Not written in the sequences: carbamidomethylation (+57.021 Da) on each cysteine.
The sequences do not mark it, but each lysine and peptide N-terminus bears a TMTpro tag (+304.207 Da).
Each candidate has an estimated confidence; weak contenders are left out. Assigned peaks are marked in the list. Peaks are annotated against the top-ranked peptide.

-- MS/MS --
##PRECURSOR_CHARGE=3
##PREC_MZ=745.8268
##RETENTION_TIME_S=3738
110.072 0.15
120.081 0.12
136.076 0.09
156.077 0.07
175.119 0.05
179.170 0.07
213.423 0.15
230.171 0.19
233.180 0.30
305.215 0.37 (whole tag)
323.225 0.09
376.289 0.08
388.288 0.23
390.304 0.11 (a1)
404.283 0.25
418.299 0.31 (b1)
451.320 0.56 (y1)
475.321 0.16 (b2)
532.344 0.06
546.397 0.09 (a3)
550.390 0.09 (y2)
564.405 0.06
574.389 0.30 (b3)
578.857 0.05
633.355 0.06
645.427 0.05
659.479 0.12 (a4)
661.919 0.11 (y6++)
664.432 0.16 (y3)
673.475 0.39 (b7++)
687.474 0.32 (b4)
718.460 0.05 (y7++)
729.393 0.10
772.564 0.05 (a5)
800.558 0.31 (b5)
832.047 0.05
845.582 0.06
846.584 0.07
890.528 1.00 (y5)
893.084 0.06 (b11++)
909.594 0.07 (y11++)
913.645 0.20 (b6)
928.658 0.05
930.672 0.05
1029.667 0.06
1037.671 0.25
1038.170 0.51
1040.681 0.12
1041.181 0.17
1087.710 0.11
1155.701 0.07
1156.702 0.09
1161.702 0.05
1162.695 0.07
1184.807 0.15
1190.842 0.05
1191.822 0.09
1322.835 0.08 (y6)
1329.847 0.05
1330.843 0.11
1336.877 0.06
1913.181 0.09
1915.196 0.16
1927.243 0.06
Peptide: LGVLLLKPENVK
Estimated confidence: 0.99
Other possibilities: -
PTMs: only the fixed ones; Matched intensity: 51%; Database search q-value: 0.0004; Source protein: RecQ-mediated genome instability protein 1 (RMI1, Q9H9A7); Precursor neutral mass: 2234.459 Da

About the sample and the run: The sample was obtained from Homo sapiens. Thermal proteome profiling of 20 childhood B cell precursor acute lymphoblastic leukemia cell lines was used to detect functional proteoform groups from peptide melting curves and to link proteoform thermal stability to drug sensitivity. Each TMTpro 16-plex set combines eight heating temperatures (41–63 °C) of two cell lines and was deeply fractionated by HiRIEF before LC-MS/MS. The proteins were cleaved with trypsin. For these measurements the instrument was Q Exactive HF and fragmentation was done by HCD.